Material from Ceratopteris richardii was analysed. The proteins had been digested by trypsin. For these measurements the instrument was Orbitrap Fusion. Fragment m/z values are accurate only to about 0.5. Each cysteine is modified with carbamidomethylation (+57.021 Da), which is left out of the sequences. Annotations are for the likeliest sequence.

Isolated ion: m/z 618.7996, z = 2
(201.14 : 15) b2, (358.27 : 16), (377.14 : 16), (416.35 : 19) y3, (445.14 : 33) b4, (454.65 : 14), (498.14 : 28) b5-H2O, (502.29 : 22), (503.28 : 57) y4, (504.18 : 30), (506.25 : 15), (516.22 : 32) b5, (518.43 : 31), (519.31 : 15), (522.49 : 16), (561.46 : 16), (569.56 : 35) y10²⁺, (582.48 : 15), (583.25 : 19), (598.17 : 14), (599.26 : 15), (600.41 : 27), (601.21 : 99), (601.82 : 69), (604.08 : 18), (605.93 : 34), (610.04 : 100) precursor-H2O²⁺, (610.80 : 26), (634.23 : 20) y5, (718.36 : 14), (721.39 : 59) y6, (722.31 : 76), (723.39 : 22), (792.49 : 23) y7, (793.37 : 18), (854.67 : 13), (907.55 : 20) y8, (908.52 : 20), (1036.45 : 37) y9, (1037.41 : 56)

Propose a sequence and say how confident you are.
VTEDASMSIQR
Match confidence: 0.99

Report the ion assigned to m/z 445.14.
You are looking at b4 at m/z 445.14, which corresponds to the first 4 residues (VTED), charge 1+.

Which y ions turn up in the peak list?
y3, y4, y5, y6, y7, y8, y9 and y10.

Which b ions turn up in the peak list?
b2, b4 and b5.